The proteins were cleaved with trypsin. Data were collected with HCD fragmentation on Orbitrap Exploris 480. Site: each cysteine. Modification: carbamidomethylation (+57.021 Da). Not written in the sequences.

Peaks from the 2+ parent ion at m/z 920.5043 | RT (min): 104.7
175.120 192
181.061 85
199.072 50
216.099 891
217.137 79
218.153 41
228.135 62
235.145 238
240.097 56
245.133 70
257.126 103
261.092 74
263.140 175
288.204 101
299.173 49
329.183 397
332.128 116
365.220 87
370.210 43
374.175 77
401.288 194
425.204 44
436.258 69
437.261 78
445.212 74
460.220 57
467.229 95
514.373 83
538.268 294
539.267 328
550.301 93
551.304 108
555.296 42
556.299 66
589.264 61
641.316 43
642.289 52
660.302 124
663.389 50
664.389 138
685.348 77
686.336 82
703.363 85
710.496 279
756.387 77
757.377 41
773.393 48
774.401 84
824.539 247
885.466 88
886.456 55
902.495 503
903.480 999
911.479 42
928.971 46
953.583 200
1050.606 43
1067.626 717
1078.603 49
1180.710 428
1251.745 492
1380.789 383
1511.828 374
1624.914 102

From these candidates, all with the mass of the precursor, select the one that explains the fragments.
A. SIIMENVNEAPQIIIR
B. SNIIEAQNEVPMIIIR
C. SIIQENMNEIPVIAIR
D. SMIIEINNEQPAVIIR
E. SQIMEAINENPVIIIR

The answer is E.

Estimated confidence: firm
Matched peaks: y(1) 175.12; b(2)-NH3 199.07; b(2) 216.10; internal-IM-CO 217.14; internal-IN 228.14; internal-IM 245.13; internal-ME 261.09; y(2) 288.20; internal-AIN 299.17; b(3) 329.18; internal-MEA 332.13; internal-IME 374.18; y(3) 401.29; internal-IMEA 445.21; b(4) 460.22; y(4) 514.37; b(5) 589.26; b(6)-H2O 642.29; b(6) 660.30; y(6) 710.50; b(7) 773.39; y(7) 824.54; y(8) 953.58; y(9)-NH3 1050.61; y(9) 1067.63; y(10) 1180.71; y(11) 1251.75; y(12) 1380.79; y(13) 1511.83; y(14) 1624.91